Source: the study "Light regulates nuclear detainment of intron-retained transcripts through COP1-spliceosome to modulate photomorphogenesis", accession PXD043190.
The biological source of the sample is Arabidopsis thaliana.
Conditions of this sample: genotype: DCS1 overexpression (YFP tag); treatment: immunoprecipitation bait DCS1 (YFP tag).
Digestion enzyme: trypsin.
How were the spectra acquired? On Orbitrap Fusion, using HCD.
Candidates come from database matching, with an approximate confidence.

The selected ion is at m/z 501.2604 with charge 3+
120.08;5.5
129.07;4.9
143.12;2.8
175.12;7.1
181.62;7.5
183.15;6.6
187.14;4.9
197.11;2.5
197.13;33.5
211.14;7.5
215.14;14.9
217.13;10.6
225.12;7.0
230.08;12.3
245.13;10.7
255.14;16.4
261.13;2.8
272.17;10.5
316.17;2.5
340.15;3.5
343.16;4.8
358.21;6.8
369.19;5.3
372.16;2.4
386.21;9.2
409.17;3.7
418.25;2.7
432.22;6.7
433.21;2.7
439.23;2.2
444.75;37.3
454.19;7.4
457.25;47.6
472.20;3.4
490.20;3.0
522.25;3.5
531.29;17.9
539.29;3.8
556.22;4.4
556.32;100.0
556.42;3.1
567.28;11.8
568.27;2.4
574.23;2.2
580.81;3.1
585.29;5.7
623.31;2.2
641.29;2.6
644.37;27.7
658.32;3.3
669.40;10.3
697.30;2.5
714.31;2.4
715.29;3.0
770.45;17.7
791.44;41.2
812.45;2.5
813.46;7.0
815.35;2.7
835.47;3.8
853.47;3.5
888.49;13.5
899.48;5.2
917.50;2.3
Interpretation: EIDNLM[Oxidation]TIVANPR
P(correct): 99%
Calculated mass: 1500.7606 Da
Precursor mass error: -0.8 ppm
Bond coverage: 9 of 12
Peptide ends: one end was not made by the enzyme
Stretches of unproven order: E1-N4
Fragment ions:
- y1, 175.12
- a2, 215.14
- b2-H2O, 225.12
- internal DN, 230.08
- y2-NH3, 255.14
- internal LM[Oxidation], 261.13
- y2, 272.17
- b3-H2O, 340.15
- internal IDN, 343.16
- y3-NH3, 369.19
- y3, 386.21
- b4-H2O, 454.19
- y4, 457.25
- b4, 472.20
- internal DNLM[Oxidation], 490.20
- y5, 556.32
- b5-H2O, 567.28
- b5, 585.29
- y6, 669.40
- b6-H2O, 714.31
- b6-NH3, 715.29
- y7, 770.45
- y8-H2O, 899.48